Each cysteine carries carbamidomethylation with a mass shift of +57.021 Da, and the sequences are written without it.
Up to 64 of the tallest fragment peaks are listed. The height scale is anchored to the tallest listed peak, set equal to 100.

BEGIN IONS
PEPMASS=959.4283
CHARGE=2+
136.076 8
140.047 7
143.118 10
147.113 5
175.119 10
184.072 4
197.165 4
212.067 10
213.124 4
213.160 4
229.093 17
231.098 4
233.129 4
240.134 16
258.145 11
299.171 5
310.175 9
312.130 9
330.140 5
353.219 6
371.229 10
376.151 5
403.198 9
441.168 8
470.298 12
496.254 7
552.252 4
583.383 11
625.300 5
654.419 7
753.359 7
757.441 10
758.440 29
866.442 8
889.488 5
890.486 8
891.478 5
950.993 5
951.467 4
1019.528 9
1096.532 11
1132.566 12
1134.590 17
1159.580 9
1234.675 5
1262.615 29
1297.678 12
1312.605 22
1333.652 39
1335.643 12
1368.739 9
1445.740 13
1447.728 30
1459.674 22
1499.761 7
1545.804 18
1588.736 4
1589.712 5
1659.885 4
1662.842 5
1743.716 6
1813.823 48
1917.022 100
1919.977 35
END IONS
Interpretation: NNTEFSETELQEWYK
Certainty: 99%
Could also be: none close
Modifications: none | Molecular formula: C85H120N20O31 | Calculated mass: 1916.8428 Da | Precursor mass error: -0.4 ppm | Bonds covered: 11 of 14 | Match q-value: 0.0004 | Protein match: EF-hand domain-containing protein (NEMVEDRAFT_v1g199225, A7RMB6) | Residues whose order the peaks leave open: S6-E7, T8-E9
Ions assigned: Imm-Y at 136.076, y1 at 147.113, b2-NH3 at 212.067, b2 at 229.093, y2 at 310.175, b3-H2O at 312.130, b3 at 330.140, b4-H2O at 441.168, y3 at 496.254, y4 at 625.300, y5 at 753.359, y6 at 866.442, y8 at 1096.532, y10 at 1312.605, y11 at 1459.674

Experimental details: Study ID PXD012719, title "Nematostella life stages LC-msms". Material from Nematostella vectensis was analysed. Protein cleavage by trypsin. Note that the instrument was Q Exactive. Charge deconvolution was applied to those fragments whose charge was readable.